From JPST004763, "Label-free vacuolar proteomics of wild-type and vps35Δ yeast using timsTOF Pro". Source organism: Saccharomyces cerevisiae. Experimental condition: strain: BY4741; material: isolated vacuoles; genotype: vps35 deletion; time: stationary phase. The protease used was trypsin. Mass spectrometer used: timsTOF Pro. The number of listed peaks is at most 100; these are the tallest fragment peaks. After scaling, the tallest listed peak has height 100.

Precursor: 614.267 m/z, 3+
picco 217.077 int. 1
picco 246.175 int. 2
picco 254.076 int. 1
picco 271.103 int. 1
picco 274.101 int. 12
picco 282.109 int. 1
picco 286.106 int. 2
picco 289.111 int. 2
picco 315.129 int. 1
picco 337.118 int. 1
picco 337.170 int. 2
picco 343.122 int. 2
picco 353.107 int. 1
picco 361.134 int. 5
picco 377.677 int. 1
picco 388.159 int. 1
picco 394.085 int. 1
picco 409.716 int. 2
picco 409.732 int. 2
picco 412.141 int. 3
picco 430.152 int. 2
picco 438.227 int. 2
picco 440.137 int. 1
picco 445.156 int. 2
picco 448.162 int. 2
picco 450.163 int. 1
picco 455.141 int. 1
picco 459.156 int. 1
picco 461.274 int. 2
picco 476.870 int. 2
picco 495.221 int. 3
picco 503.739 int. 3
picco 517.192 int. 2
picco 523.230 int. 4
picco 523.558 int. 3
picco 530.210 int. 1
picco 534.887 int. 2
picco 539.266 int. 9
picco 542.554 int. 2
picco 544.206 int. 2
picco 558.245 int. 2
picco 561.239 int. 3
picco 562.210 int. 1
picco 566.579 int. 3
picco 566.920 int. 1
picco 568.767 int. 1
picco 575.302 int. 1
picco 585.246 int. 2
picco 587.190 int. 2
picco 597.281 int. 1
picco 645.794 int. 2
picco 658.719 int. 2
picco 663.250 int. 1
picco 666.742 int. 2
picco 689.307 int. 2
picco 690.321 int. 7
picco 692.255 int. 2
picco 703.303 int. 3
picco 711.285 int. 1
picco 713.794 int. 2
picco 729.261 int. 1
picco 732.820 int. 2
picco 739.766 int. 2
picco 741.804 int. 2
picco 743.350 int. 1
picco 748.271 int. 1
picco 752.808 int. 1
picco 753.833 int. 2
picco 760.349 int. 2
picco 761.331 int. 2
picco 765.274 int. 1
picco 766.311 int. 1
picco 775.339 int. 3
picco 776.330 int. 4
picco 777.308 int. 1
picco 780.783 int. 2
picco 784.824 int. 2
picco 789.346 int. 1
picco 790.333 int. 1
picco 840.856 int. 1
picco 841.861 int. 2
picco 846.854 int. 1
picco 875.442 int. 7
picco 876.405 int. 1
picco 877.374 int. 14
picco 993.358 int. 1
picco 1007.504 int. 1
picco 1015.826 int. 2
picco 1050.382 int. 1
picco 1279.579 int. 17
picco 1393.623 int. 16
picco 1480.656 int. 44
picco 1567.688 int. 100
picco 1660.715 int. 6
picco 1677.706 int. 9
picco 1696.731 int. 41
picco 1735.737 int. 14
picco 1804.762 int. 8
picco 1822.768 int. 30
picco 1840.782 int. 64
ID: SGESSNSDAMGKDDDVVK
Assignment confidence: almost certain
Backbone bonds with an ion: 12 of 17; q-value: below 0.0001; Source protein: Uncharacterized protein YOR020W-A (YOR020W-A, Q3E824); Observed mass: 1839.779 Da
Annotated peaks: SSN-H2O internal at 271.103, b3+ at 274.101, SSN internal at 289.111, b4-H2O+ at 343.122, b4+ at 361.134, y7++ at 409.716, b5-H2O+ at 430.152, y8++ at 438.227, DDDV internal at 445.156, b5+ at 448.162, y9++ at 503.739, y15+++ at 523.230, y10++ at 539.266, b6-H2O+ at 544.206, b6+ at 562.210, y5+ at 575.302, y6+ at 690.321, b15-H2O++ at 739.766, y15-H2O++ at 775.339, y8+ at 875.442, y17++ at 877.374, y12+ at 1279.579, y13+ at 1393.623, y14+ at 1480.656, y15+ at 1567.688, y16+ at 1696.731, y17-H2O+ at 1735.737, prec+ at 1840.782